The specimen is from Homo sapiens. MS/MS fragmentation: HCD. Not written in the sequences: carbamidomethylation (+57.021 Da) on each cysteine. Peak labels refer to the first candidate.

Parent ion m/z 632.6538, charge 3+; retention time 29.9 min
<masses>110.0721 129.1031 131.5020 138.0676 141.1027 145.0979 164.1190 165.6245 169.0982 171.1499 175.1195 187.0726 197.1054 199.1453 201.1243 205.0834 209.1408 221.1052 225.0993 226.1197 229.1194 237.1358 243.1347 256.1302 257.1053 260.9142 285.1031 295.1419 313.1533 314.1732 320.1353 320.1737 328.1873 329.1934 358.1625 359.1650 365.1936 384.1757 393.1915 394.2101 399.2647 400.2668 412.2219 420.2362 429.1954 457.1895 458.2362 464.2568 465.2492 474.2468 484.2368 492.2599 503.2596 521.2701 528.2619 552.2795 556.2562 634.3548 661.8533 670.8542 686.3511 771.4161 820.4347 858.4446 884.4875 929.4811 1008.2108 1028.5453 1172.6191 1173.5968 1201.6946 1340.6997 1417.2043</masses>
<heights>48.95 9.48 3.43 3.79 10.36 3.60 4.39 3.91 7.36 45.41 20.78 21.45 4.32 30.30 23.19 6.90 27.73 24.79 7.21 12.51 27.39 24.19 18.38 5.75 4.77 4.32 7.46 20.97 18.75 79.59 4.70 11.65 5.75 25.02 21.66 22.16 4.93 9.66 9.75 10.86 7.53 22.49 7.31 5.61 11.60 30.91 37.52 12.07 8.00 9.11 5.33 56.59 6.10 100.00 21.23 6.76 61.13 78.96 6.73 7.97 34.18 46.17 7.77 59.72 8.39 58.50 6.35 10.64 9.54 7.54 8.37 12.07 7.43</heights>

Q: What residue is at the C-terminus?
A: R = arginine.

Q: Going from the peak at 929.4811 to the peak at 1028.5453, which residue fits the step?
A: The residue mass of valine (V) is 99.0684, which matches the gap of 99.0642.

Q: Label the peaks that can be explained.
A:
- 110.0721: immonium H
- 141.1027: int. PA-CO
- 145.0979: a_2
- 169.0982: int. PA
- 175.1195: y_1
- 197.1054: int. SH-CO
- 209.1408: int. HV-CO
- 225.0993: int. SH
- 226.1197: int. PAG
- 237.1358: int. HV
- 256.1302: b_3-CH4SO
- 257.1053: int. M[+15.9949]H-CO
- 285.1031: int. M[+15.9949]H
- 313.1533: int. PAGS
- 393.1915: b_4-CH4SO
- 412.2219: int. PAGSV
- 429.1954: a_4
- 457.1895: b_4
- 465.2492: y_9++
- 484.2368: b_10++
- 492.2599: b_5-CH4SO
- 503.2596: y_5-H2O
- 521.2701: y_5
- 528.2619: a_5
- 556.2562: b_5
- 634.3548: y_6
- 661.8533: y_14-H2O++
- 670.8542: y_14++
- 771.4161: y_7
- 858.4446: y_8
- 929.4811: y_9
- 1028.5453: y_10
- 1172.6191: y_12
- 1340.6997: y_14

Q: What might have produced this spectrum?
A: TAM[+15.9949]HVPAGSVASHLGTTSR (0.99)

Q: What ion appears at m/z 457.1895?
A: The ion b_4 gives the peak at m/z 457.1895; it corresponds to the first 4 residues (TAMH), charge 1+.

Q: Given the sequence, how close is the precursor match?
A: Against the calculated m/z of 632.6513, the error is +4.0 ppm.

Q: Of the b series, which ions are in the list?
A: b4, b5 and b10.

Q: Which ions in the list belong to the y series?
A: y1, y5, y6, y7, y8, y9, y10, y12 and y14.